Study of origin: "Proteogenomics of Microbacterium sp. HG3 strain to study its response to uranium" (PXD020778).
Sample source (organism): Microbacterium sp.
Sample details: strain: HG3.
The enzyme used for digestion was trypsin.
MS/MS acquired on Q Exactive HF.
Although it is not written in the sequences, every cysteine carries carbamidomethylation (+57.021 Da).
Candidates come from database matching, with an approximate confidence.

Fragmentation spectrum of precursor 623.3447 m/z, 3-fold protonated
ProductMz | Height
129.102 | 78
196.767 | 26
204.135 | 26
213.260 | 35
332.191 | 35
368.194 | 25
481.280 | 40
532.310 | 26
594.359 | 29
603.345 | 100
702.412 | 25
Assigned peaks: {"y2 +GK": 204.135, "y4 +GA": 332.191, "y6 +SL": 532.310, "y7 +A": 603.345, "y8 +V": 702.412, "b5": 368.194, "b6 +I": 481.280, "b7 +L": 594.359, "y1-H2O": 129.102}
Matches: {"GPAAAILLTDDQVASLGAGK": "90%"}
Calculated monoisotopic mass: 1867.0051 Da
Precursor mass error: +3.8 ppm
Explained intensity: 86%
Bond coverage: 8 of 19
Order taken from the database: G1-A5, L8-Q12, S15-L16, G17-A18, G19-K20